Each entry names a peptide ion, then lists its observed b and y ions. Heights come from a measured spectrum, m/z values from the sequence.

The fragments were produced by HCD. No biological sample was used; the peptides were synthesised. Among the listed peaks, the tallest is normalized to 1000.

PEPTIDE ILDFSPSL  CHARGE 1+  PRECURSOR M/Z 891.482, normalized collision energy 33
- ion at 219.134, 170 [y(2)]
- ion at 227.175, 150 [b(2)]
- ion at 316.187, 1000 [y(3)]
- ion at 342.202, 400 [b(3)]
- ion at 403.219, 280 [y(4)]
- ion at 489.271, 60 [b(4)]
- ion at 576.303, 70 [b(5)]

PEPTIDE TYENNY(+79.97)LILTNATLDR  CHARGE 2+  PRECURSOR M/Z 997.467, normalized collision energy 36
- ion at 175.119, 390 [y(1)]
- ion at 265.118, 200 [b(2)]
- ion at 290.146, 60 [y(2)]
- ion at 394.161, 50 [b(3)]
- ion at 403.230, 70 [y(3)]
- ion at 504.278, 110 [y(4)]
- ion at 575.315, 130 [y(5)]
- ion at 622.247, 20 [b(5)]
- ion at 689.358, 250 [y(6)]
- ion at 790.405, 610 [y(7)]
- ion at 865.276, 60 [b(6)]
- ion at 903.489, 1000 [y(8)]
- ion at 1016.573, 570 [y(9)]
- ion at 1129.658, 410 [y(10)]
- ion at 1305.576, 20 [b(10)]
- ion at 1372.687, 110 [y(11)]
- ion at 1486.730, 80 [y(12)]

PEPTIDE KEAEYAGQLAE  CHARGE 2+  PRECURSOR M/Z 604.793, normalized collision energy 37
- ion at 258.145, 210 [b(2)]
- ion at 329.182, 310 [b(3)]
- ion at 346.666, 130 [b(6)^2]
- ion at 375.177, 170 [b(7)^2]
- ion at 458.225, 320 [b(4)]
- ion at 621.288, 820 [b(5)]
- ion at 692.325, 1000 [b(6)]
- ion at 749.346, 550 [b(7)]
- ion at 877.405, 1000 [b(8)]

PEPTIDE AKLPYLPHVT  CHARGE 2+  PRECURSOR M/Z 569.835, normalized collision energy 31
- ion at 110.071, 40 [immonium H]
- ion at 120.066, 80 [y(1)]
- ion at 200.139, 690 [b(2)]
- ion at 219.134, 40 [y(2)]
- ion at 313.223, 530 [b(3)]
- ion at 356.193, 120 [y(3)]
- ion at 392.242, 10 [b(7)^2]
- ion at 413.727, 180 [y(7)^2]
- ion at 453.246, 1000 [y(4)]
- ion at 460.771, 70 [b(8)^2]
- ion at 470.269, 40 [y(8)^2]
- ion at 566.330, 140 [y(5)]
- ion at 573.340, 20 [b(5)]
- ion at 686.424, 20 [b(6)]
- ion at 729.393, 80 [y(6)]
- ion at 783.476, 20 [b(7)]
- ion at 826.446, 750 [y(7)]
- ion at 920.535, 40 [b(8)]
- ion at 939.530, 190 [y(8)]

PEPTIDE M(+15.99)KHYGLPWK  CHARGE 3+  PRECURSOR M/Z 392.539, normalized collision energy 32
- ion at 147.113, 290 [y(1)]
- ion at 207.102, 90 [b(3)^2]
- ion at 215.626, 360 [y(3)^2]
- ion at 276.138, 130 [b(2)]
- ion at 317.144, 30 [b(5)^2]
- ion at 333.192, 450 [y(2)]
- ion at 373.686, 70 [b(6)^2]
- ion at 413.197, 120 [b(3)]
- ion at 422.213, 20 [b(7)^2]
- ion at 430.245, 1000 [y(3)]
- ion at 450.740, 60 [y(7)^2]
- ion at 543.329, 60 [y(4)]
- ion at 600.350, 200 [y(5)]
- ion at 633.281, 110 [b(5)]
- ion at 746.365, 100 [b(6)]
- ion at 763.414, 50 [y(6)]

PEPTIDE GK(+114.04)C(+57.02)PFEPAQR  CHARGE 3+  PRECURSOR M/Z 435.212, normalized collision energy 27
- ion at 175.119, 60 [y(1)]
- ion at 236.137, 280 [y(4)^2]
- ion at 300.167, 30 [b(2)]
- ion at 303.178, 30 [y(2)]
- ion at 374.215, 100 [y(3)]
- ion at 417.184, 10 [b(6)^2]
- ion at 422.719, 10 [y(7)^2]
- ion at 460.197, 140 [b(3)]
- ion at 471.267, 1000 [y(4)]
- ion at 502.735, 20 [y(8)^2]
- ion at 557.250, 50 [b(4)]
- ion at 600.310, 130 [y(5)]
- ion at 623.803, 20 [y(9)^2]
- ion at 704.318, 100 [b(5)]
- ion at 747.378, 20 [y(6)]
- ion at 833.361, 30 [b(6)]
- ion at 844.431, 20 [y(7)]

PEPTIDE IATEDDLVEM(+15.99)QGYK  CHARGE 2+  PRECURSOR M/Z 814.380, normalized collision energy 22
- ion at 147.113, 140 [y(1)]
- ion at 185.128, 230 [b(2)]
- ion at 286.176, 160 [b(3)]
- ion at 310.176, 100 [y(2)]
- ion at 367.198, 220 [y(3)]
- ion at 415.219, 120 [b(4)]
- ion at 495.256, 150 [y(4)]
- ion at 530.246, 140 [b(5)]
- ion at 607.274, 20 [y(10)^2]
- ion at 642.292, 290 [y(5)]
- ion at 645.273, 200 [b(6)]
- ion at 671.795, 50 [y(11)^2]
- ion at 722.319, 970 [y(12)^2]
- ion at 757.838, 180 [y(13)^2]
- ion at 758.357, 350 [b(7)]
- ion at 771.334, 1000 [y(6)]
- ion at 857.425, 290 [b(8)]
- ion at 870.403, 640 [y(7)]
- ion at 983.487, 230 [y(8)]
- ion at 986.468, 90 [b(9)]
- ion at 1098.514, 240 [y(9)]
- ion at 1133.503, 40 [b(10)]
- ion at 1213.541, 400 [y(10)]
- ion at 1261.562, 70 [b(11)]
- ion at 1318.583, 40 [b(12)]
- ion at 1342.583, 170 [y(11)]
- ion at 1443.631, 220 [y(12)]
- ion at 1481.646, 60 [b(13)]
- ion at 1514.668, 70 [y(13)]

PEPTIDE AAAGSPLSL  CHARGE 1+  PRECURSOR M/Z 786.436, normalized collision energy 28
- ion at 219.134, 40 [y(2)]
- ion at 271.140, 10 [b(4)]
- ion at 332.218, 20 [y(3)]
- ion at 358.172, 110 [b(5)]
- ion at 429.271, 1000 [y(4)]
- ion at 455.225, 40 [b(6)]
- ion at 516.303, 70 [y(5)]
- ion at 568.309, 120 [b(7)]
- ion at 573.324, 20 [y(6)]
- ion at 644.361, 60 [y(7)]
- ion at 655.341, 70 [b(8)]